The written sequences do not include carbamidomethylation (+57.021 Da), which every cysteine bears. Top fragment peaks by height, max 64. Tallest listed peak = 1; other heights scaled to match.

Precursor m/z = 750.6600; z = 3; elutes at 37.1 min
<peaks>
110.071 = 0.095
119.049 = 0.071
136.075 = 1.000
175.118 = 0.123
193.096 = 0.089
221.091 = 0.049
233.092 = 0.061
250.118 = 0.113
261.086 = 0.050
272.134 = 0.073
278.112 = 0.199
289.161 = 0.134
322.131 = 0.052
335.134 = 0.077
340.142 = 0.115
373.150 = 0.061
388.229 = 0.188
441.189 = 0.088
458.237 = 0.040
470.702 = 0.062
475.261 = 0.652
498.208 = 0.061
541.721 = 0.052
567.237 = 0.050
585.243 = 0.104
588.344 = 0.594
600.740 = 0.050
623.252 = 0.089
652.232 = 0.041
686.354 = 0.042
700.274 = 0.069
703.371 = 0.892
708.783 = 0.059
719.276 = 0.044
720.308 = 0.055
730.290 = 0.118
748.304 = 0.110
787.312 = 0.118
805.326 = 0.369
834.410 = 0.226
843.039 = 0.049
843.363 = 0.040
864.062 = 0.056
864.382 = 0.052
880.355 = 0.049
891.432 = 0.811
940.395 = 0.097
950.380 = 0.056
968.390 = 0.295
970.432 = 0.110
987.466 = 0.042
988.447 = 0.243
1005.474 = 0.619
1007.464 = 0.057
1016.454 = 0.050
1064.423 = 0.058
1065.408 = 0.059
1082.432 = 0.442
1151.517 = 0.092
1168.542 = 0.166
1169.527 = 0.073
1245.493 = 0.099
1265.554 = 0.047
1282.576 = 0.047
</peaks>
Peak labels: y1 +R = 175.12, y2 +N = 289.16, y3 +V = 388.23, y4 +S = 475.26, y5 +L = 588.34, y6 +D = 703.37, y7 +M = 834.41, y8 +G = 891.43, y9 +N = 1005.47, y10 +Y = 1168.54, y11 +N = 1282.58, b3 +AMH = 340.14, b4 +T = 441.19, b5 +G = 498.21, b6 +S = 585.24, b7 +Y = 748.30, b8 +G = 805.33, b9 +Y = 968.39, b10 +N = 1082.43, b10^2 = 541.72, b11 +Y = 1245.49, b11^2 = 623.25, b13^2 +NG = 708.78, y2-NH3 = 272.13, y4-NH3 = 458.24, y9-H2O = 987.47, y9-NH3 = 988.45, y10-NH3 = 1151.52, y11-NH3 = 1265.55, b3-H2O = 322.13, b6-H2O = 567.24, b7-H2O = 730.29, b8-H2O = 787.31, b9-H2O = 950.38, b10-H2O = 1064.42, b10-NH3 = 1065.41, b13-NH3^2 = 700.27, a7 = 720.31, a9 = 940.40, int(YG-CO) = 193.10, int(YG) = 221.09, int(YN-CO) = 250.12, int(YN) = 278.11, int(GYN) = 335.13, immonium H = 110.07, immonium Y = 136.08
What it could be:
- AMHTGSYGYNYNGMDLSVNR	99%
Elemental formula: C95H140N28O32S2 | Monoisotopic mass: 2248.9630 Da | Precursor mass error: -2.1 ppm | Matched intensity: 90% | Protein: Homeobox protein Hox-B5 (HOXB5, P09067) | Residues: 39-58 | Organism: Homo sapiens | Neutral mass: 2248.958 Da | Residues whose order the peaks leave open: A1-H3

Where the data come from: Taxonomy: Homo sapiens. The fragmentation method was HCD.